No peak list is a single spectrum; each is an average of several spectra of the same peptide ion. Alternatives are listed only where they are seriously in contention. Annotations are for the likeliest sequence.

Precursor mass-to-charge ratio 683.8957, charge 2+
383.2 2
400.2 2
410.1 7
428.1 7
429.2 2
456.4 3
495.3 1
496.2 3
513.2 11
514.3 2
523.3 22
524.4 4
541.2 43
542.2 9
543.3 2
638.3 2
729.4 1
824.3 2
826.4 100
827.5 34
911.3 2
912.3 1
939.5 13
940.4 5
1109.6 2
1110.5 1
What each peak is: y7 (826.4), b6 (541.2), y7 isotope (827.5), b6-H2O (523.3), y8 (939.5), a6 (513.2), b6 isotope (542.2), b5-H2O (410.1), b5 (428.1), y8 isotope (940.4), b6-H2O isotope (524.4), y4 (456.4), a5 (400.2), b5 isotope (429.2), b7 (638.3)
Likeliest peptide: TGVGLIPWSPLAR, secure
PTMs: none | Chemical formula: C64H103N17O16 | Matched intensity: 93%

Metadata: The sample was taken from Schizosaccharomyces pombe. MS2 fragmentation method: CID. Low-resolution MS/MS; allow 0.5 m/z on fragment masses.